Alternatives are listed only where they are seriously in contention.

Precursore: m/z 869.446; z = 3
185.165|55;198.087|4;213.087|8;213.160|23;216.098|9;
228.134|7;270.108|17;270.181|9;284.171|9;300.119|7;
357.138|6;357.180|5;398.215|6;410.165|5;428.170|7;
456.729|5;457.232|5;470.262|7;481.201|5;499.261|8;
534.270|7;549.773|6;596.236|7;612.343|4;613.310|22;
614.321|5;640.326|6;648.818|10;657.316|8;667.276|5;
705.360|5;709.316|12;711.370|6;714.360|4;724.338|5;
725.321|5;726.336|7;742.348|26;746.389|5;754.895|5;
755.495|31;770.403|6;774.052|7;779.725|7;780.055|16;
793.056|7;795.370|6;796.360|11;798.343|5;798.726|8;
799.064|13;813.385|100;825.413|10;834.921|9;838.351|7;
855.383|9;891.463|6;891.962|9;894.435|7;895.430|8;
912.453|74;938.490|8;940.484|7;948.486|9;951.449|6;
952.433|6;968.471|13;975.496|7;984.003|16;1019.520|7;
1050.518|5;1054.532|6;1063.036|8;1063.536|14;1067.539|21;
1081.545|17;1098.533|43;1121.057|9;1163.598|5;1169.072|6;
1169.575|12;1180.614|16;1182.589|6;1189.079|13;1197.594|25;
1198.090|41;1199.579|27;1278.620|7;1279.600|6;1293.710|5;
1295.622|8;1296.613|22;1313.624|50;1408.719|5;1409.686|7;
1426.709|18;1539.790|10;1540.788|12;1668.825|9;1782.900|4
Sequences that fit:
1. VLGPDSAANLELINTWVAENTNHK | 99%
Modifications: none
Formula: C114H180N32O38
Intensity explained: 78%
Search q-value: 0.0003
Taxon: Mus musculus
Precursor neutral mass: 2605.316 Da
Order not shown by the fragments: V1-L2, P4-D5, H23-K24
Interpreted peaks: 185.17 -> a2 | 198.09 -> NT-H2O internal | 213.09 -> PD internal | 213.16 -> b2 | 216.10 -> NT internal | 228.13 -> NL internal | 270.11 -> GPD internal | 270.18 -> b3 | 284.17 -> y2 | 300.12 -> PDS internal | 357.14 -> GPDS internal | 398.22 -> y3 | 456.73 -> y8++ | 457.23 -> y8++ isotope | 470.26 -> NLEL internal | 499.26 -> y4 | 549.77 -> y9++ | 613.31 -> y5 | 640.33 -> b7 | 657.32 -> y11++ | 711.37 -> b8 | 724.34 -> y6-H2O | 725.32 -> y6-NH3 | 742.35 -> y6 | 770.40 -> y13++ | 779.73 -> y21+++ | 780.06 -> y21+++ isotope | 795.37 -> y7-H2O | 796.36 -> y7-NH3 | 798.73 -> y22+++ | 799.06 -> y22+++ isotope | 813.39 -> y7 | 825.41 -> b9 | 834.92 -> y14++ | 891.46 -> y15++ | 891.96 -> y15++ isotope | 894.44 -> y8-H2O | 895.43 -> y8-NH3 | 912.45 -> y8 | 938.49 -> b10 | 948.49 -> y16++ | 975.50 -> y17-NH3++ | 984.00 -> y17++ | 1019.52 -> y18++ | 1050.52 -> b11-NH3 | 1054.53 -> y19-NH3++ | 1063.04 -> y19++ | 1063.54 -> y19++ isotope | 1067.54 -> b11 | 1098.53 -> y9 | 1163.60 -> b12-NH3 | 1169.07 -> y21++ | 1169.58 -> y21++ isotope | 1180.61 -> b12 | 1189.08 -> y22-NH3++ | 1197.59 -> y22++ | 1198.09 -> y22++ isotope | 1199.58 -> y10 | 1293.71 -> b13 | 1295.62 -> y11-H2O | 1313.62 -> y11 | 1409.69 -> y12-NH3 | 1426.71 -> y12 | 1539.79 -> y13 | 1540.79 -> y13 isotope | 1668.83 -> y14

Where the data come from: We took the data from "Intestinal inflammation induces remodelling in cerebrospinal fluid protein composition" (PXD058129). This one is from Mus musculus. Experimental condition: material: cerebrospinal fluid; extract: ENRICH-iST bead enrichment. The proteins were cleaved with trypsin. Acquisition was done on Q Exactive.